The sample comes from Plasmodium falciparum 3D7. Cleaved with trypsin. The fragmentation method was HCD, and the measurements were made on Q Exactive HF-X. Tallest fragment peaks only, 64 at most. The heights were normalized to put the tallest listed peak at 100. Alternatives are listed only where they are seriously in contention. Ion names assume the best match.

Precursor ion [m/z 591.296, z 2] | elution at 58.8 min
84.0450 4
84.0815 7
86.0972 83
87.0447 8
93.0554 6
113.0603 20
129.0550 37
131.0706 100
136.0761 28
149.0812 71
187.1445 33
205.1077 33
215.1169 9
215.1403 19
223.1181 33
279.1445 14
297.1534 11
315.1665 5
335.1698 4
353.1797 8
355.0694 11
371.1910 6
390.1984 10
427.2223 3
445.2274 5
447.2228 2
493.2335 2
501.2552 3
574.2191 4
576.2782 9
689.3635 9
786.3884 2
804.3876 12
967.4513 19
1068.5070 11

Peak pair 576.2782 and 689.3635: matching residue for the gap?
The two peaks differ by 113.0853; this matches leucine or isoleucine (L/I), residue mass 113.0841.

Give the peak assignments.
390.1984 -> y3+, 576.2782 -> y4+, 689.3635 -> y5+, 804.3876 -> y6+, 967.4513 -> y7+, 1068.5070 -> y8+, 215.1403 -> b2+, 493.2335 -> b4+, 786.3884 -> y6-H2O+, 187.1445 -> a2+, 84.0450 -> immonium E-H2O, 84.0815 -> immonium K-NH3, 86.0972 -> immonium L/I, 136.0761 -> immonium Y

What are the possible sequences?
ITYDLWNEK (99%)

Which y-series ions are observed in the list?
y3, y4, y5, y6, y7 and y8.

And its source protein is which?
Endoplasmic reticulum-resident calcium binding protein (ERC, Q8IIR7), residues 264 to 272.

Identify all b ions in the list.
b2 and b4.

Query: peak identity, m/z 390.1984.
m/z 390.1984 represents y3+, namely the last 3 residues (NEK), charge 1+.